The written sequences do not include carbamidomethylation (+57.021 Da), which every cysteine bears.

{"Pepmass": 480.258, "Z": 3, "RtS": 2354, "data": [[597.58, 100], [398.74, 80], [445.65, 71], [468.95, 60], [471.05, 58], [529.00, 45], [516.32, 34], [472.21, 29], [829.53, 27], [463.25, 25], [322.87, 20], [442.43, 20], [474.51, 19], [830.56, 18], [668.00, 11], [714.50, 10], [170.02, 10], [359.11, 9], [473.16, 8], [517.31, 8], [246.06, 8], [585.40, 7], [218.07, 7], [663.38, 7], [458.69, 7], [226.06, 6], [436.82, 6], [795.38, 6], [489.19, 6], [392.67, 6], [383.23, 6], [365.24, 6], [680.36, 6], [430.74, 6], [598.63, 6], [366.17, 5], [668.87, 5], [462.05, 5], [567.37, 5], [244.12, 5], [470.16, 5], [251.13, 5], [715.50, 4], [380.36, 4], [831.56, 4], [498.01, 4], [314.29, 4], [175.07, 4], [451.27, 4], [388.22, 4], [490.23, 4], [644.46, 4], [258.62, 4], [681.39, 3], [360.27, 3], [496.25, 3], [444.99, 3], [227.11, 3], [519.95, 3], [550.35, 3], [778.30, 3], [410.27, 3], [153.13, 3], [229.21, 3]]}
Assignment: NMHLAIDKAGNVR (almost certain, 99%)
Modified residues: none | Matched intensity: 38% | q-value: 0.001 | From protein: Fibroblast growth factor 22 (GIV78, Q5GAD8) | Species: Grouper iridovirus | Residues the ladder does not order: A9-G10, N11-V12
Identified fragments: y1 (175.07) | a2 (218.07) | b2 (246.06) | y6^2 (322.87) | y7^2 (380.36) | b3 (383.23) | y3 (388.22) | y12^3 (442.43) | y9-H2O^2 (463.25) | prec-H2O^3 (474.51) | b4 (496.25) | y5 (516.32) | y5 isotope (517.31) | y10^2 (529.00) | b5 (567.37) | y11^2 (597.58) | y6 (644.46) | b6 (680.36) | b6 isotope (681.39) | b7 (795.38)

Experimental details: The analysed material came from Grouper iridovirus. Recorded for this sample: strain: grouper kidney (GK) cell line; material: culture supernatant (secretome); treatment: Grouper iridovirus infection; dose: MOI 0.1; time: 24 hours post infection; extract: 0.1 µm filtered, 3 kDa concentrated supernatant proteins. Protease: trypsin. These are CID spectra acquired on LTQ Orbitrap Velos. Expect fragment mass errors of up to 0.5 m/z.